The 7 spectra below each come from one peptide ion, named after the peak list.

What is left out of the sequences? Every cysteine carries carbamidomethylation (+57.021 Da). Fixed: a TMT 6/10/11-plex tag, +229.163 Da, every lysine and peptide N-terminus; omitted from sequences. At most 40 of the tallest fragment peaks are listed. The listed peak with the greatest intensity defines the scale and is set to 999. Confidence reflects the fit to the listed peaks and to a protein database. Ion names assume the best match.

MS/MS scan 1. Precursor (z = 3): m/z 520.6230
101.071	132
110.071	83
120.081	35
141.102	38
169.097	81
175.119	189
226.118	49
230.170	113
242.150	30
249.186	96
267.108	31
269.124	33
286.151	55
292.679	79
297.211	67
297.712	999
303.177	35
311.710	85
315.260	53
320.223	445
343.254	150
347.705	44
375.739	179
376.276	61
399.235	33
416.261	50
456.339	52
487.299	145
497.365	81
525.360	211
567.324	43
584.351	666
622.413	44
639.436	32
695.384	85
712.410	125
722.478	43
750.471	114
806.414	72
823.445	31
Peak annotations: 175.12 y1+ +R, 303.18 y2+ +Q, 416.26 y3+ +L, 487.30 y4+ +A, 584.35 y5+ +P, 292.68 y5++, 712.41 y6+ +Q, 343.25 b1+ +L, 456.34 b2+ +L, 286.15 y2-NH3+, 399.24 y3-NH3+, 567.32 y5-NH3+, 695.38 y6-NH3+, 823.45 y7-NH3+, 525.36 b3-H3PO4+, 622.41 b4-H3PO4+, 750.47 b5-H3PO4+, 315.26 a1+, 141.10 internal PA-CO, 169.10 internal PA, 226.12 internal PQ, 242.15 internal LQ, 101.07 imm. Q, 230.17 whole tag
Sequence: LLS(+79.97)PQQPALQR - 99%
Elemental formula: C63[13C]4H116N18[15N]O21P
Source protein: Myocyte-specific enhancer factor 2D (Mef2d, O89038)
Measured neutral mass: 1558.847 Da

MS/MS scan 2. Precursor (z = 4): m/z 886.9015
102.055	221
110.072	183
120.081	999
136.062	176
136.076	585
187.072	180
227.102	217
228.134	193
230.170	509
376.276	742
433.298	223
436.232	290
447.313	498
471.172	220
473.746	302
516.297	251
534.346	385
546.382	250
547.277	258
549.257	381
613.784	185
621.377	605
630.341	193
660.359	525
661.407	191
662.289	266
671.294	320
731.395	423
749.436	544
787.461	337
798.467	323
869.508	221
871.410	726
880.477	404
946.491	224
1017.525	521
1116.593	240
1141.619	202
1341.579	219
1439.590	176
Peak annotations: 376.28 y1+ +K, 447.31 y2+ +A, 534.35 y3+ +S, 621.38 y4+ +S, 749.44 y5+ +Q, 880.48 y6+ +M, 516.30 b4+, 630.34 b6+ +GG, 871.41 b9-H3PO4+, 1341.58 b13-H3PO4+, 227.10 internal PE, 471.17 internal PEED, 102.06 imm. E, 120.08 imm. F, 136.08 imm. Y, 230.17 whole tag
Sequence: GTGAGGDS(+79.97)GPEEDYLSLGAEACNFMQSSAK - 90%
Elemental formula: C139[13C]8H229N36[15N]2O57PS2
Measured neutral mass: 3543.577 Da

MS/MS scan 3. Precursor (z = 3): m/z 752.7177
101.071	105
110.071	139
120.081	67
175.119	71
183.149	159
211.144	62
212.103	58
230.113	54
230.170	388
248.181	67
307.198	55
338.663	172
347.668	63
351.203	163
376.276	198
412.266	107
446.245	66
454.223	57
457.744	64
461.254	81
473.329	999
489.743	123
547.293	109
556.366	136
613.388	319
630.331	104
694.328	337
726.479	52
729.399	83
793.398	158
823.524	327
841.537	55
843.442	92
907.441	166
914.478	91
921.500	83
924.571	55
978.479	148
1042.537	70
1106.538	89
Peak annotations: 376.28 y1+ +K, 473.33 y2+ +P, 921.50 y6+, 461.25 y6++, 446.25 b2+ +SE, 547.29 b3+ +T, 694.33 b4+ +M(+15.99), 793.40 b5+ +V, 907.44 b6+ +N, 978.48 b7+ +A, 1106.54 b8+ +Q, 556.37 y3-H3PO4+, 613.39 y4-H3PO4+, 307.20 y4-H3PO4++, 726.48 y5-H3PO4+, 823.52 y6-H3PO4+, 412.27 y6-H3PO4++, 924.57 y7-H3PO4+, 630.33 b4-CH4SO+, 729.40 b5-CH4SO+, 843.44 b6-CH4SO+, 914.48 b7-CH4SO+, 1042.54 b8-CH4SO+, 183.15 internal PL-CO, 211.14 internal PL, 212.10 internal QT-H2O, 230.11 internal QT, 101.07 imm. Q, 230.17 whole tag
Sequence: SETM(+15.99)VNAQQTPLGT(+79.97)PK - 99%
Elemental formula: C87[13C]8H161N22[15N]2O34PS
Source protein: Paralemmin-1 (Palm, Q920Q0)
Measured neutral mass: 2255.131 Da

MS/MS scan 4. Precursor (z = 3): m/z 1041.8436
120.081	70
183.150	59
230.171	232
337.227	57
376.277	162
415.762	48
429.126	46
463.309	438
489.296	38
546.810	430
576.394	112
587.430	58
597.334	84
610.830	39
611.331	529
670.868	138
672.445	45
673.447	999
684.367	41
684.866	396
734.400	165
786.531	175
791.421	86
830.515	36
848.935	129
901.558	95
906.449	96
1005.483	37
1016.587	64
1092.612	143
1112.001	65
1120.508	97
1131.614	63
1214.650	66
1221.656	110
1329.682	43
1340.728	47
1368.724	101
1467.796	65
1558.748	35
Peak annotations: 376.28 y1+ +K, 463.31 y2+ +S, 576.39 y3+ +I, 673.45 y4+ +P, 337.23 y4++, 786.53 y5+ +L, 901.56 y6+ +D, 1016.59 y7+ +D, 1131.61 y8+ +D, 587.43 b1+ +K, 830.52 b4+ +GGE, 415.76 b4++, 489.30 b5++ +F, 1092.61 b6+ +D, 546.81 b6++, 1221.66 b7+ +E, 611.33 b7++, 1368.72 b8+ +F, 684.87 b8++, 1467.80 b9+ +V, 734.40 b9++, 791.42 b10++ +N, 848.94 b11++ +D, 906.45 b12++ +D, 1214.65 y9-H3PO4+, 1329.68 y10-H3PO4+, 1558.75 y12-H3PO4+, 1005.48 b14-H3PO4++, 1120.51 b16-H3PO4++, 1340.73 a8+, 120.08 imm. F, 230.17 whole tag
Sequence: KGGEFDEFVNDDT(+79.97)DDDLPISK - 99%
Elemental formula: C125[13C]12H211N27[15N]3O50P
Source protein: RNA polymerase-associated protein CTR9 homolog (Ctr9, G3V897)
Measured neutral mass: 3122.509 Da

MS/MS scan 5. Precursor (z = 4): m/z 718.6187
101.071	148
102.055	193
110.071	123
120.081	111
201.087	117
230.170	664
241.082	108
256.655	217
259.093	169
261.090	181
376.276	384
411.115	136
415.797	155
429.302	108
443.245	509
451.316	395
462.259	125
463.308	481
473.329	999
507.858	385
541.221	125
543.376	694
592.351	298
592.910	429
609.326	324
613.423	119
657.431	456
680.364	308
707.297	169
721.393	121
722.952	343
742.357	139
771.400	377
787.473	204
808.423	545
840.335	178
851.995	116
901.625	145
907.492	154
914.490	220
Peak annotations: 376.28 y1+ +K, 473.33 y2+ +P, 415.80 y3++ +K, 901.63 y4+ +A, 451.32 y4++, 507.86 y5++ +L, 543.38 y6++ +A, 592.91 y7++ +V, 657.43 y8++ +E, 722.95 y9++ +M, 787.47 y10++ +E, 852.00 y11++ +E, 541.22 b3+ +SGS(+79.97), 840.34 b6+ +PSD, 443.25 b3-H3PO4+, 707.30 b5-H2O+, 742.36 b6-H3PO4+, 201.09 internal AE, 241.08 internal EE-H2O, 259.09 internal EE, 261.09 internal EM, 429.30 internal AK, 613.42 internal ALAK, 102.06 imm. E, 230.17 whole tag
Sequence: SGS(+79.97)PSDNSGAEEMEVALAKPK - 90%; alternatively S(+79.97)GSPSDNSGAEEMEVALAKPK - 10%
Elemental formula: C110[13C]12H203N27[15N]3O44PS
Source protein: RAC-alpha serine/threonine-protein kinase (Akt1, P47196)
Measured neutral mass: 2870.446 Da

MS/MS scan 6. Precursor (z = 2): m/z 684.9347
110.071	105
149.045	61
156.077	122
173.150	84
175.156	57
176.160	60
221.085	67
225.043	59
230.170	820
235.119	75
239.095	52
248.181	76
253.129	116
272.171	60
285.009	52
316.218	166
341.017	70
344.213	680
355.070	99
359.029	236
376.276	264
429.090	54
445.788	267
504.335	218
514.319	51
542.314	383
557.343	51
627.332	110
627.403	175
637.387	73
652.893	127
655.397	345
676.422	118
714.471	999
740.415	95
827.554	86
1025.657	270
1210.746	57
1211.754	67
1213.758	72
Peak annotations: 376.28 y1+ +K, 504.34 y2+ +Q, 714.47 y4+ +PI, 827.55 y5+ +I, 1025.66 y7+ +PT, 344.21 b1+ +N, 542.31 b3+ +PT, 655.40 b4+ +I, 637.39 b4-H2O+, 316.22 a1+, 514.32 a3+, 627.40 a4+, 676.42 p-NH3++, 230.17 whole tag
Sequence: NPTIPIQK - 99%
Elemental formula: C57[13C]8H111N13[15N]2O16
Source protein: Glycylpeptide N-tetradecanoyltransferase (Nmt2, A0A8I5ZLL5)
Measured neutral mass: 1367.855 Da

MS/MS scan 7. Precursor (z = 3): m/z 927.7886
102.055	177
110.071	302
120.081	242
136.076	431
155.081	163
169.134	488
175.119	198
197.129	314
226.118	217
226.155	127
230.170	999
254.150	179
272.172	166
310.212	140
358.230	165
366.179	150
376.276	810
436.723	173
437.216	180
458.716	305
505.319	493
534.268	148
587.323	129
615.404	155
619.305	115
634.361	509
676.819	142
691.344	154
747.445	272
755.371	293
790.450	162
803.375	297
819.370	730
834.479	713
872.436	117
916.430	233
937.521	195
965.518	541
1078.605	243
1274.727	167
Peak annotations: 376.28 y1+ +K, 505.32 y2+ +E, 634.36 y3+ +E, 747.45 y4+ +L, 834.48 y5+ +S, 965.52 y6+ +M, 1078.61 y7+ +I, 1274.73 y9+ +PV, 358.23 b1+ +Q, 619.31 b3+ +M(+15.99)N, 819.37 b5-H3PO4+, 916.43 b6-H3PO4+, 155.08 internal PG, 169.13 internal PV-CO, 197.13 internal PV, 226.12 internal AGP, 254.15 internal GPV, 310.21 internal PVI, 366.18 internal PPGN, 437.22 internal PPGNA, 534.27 internal PPPGNA, 102.06 imm. E, 230.17 whole tag
Sequence: QM(+15.99)NMS(+79.97)PPPGNAGPVIMSLEEK - 95%
Elemental formula: C110[13C]8H196N27[15N]2O39PS3
Source protein: Polyadenylate-binding protein 2 (Pabpn1, A0A8I6A5F1)
Measured neutral mass: 2780.344 Da

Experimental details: The origin of the sample is Rattus norvegicus. Enzymatic digestion was performed using trypsin. Instrument: LTQ Orbitrap Elite.